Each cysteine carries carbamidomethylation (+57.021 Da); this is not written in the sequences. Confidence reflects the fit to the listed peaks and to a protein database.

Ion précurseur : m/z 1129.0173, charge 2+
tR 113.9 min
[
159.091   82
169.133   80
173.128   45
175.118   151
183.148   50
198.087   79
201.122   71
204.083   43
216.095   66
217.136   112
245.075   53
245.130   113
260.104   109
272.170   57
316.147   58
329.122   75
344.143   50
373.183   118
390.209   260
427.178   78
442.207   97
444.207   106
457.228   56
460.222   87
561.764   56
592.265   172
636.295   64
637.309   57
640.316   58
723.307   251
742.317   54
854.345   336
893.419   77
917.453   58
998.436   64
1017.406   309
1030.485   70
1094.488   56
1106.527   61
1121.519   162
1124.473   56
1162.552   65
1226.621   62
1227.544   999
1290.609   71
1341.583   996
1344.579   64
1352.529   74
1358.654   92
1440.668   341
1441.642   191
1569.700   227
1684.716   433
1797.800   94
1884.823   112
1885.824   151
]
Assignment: LMQSLDEVNPIYMMSDSGAR
Probability correct: 99%
Other contenders: -
Mods: none; Elemental formula: C94H153N25O33S3; Monoisotopic mass: 2256.0225 Da; Precursor error: -1.1 ppm; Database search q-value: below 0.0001; Protein match: DNA-directed RNA polymerase subunit beta' (rpoC, A0ABM5M3F4); Observed mass: 2256.020 Da
Labelled peaks: 173.128 = internal SL-CO, 175.118 = y1, 198.087 = internal QS-H2O, 201.122 = internal SL, 216.095 = internal QS, 217.136 = a2, 245.075 = internal DE, 245.130 = b2, 260.104 = internal MQ, 316.147 = internal SLD, 344.143 = internal DEV, 373.183 = b3, 390.209 = y4, 442.207 = b4-H2O, 444.207 = internal QSLD, 457.228 = internal LDEV, 460.222 = b4, 592.265 = y6, 723.307 = y7, 854.345 = y8, 998.436 = y18-NH3²⁺, 1017.406 = y9, 1030.485 = b9, 1227.544 = y11, 1341.583 = y12, 1440.668 = y13, 1569.700 = y14, 1684.716 = y15, 1797.800 = y16, 1884.823 = y17, 1885.824 = y17 iso1

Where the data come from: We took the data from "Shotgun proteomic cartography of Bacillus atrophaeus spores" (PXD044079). The biological source of the sample is Bacillus atrophaeus ATCC 9372. The sample: strain: ATCC 9372; material: spores; extract: SDS-PAGE single band, trypsin digest. The protein sample was treated with trypsin for digestion. The mass spectrometer was Q Exactive HF.